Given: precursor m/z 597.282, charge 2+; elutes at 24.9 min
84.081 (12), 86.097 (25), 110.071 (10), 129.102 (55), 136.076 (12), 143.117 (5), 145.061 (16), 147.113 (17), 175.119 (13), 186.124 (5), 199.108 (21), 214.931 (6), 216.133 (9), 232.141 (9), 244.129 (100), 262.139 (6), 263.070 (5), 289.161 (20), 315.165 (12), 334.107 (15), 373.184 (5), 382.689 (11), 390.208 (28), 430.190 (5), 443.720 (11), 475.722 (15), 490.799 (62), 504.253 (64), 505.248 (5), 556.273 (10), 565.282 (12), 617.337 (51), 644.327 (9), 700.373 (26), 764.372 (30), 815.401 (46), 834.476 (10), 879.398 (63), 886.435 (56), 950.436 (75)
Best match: SGVADM(+15.99)LNTGGR, 99%
Modifications: oxidation on M6; Calculated monoisotopic mass: 1192.5506 Da; Cleavages seen: 10 of 11; Order not shown by the fragments: S1-G2
Fragment matches:
175.119 y1
232.141 y2
289.161 y3
390.208 y4
504.253 y5
617.337 y6
764.372 y7
382.689 y7^2+
879.398 y8
950.436 y9
475.722 y9^2+
145.061 b2
244.129 b3
315.165 b4
430.190 b5
373.184 y4-NH3
700.373 y7-CH4SO
815.401 y8-CH4SO
886.435 y9-CH4SO
443.720 y9-CH4SO^2+
216.133 a3
565.282 precursor-CH4SO^2+
263.070 internal DM(+15.99)
334.107 internal ADM(+15.99)
86.097 imm(L/I)

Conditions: Proteolytic enzyme: trypsin. Data acquired on Q Exactive HF.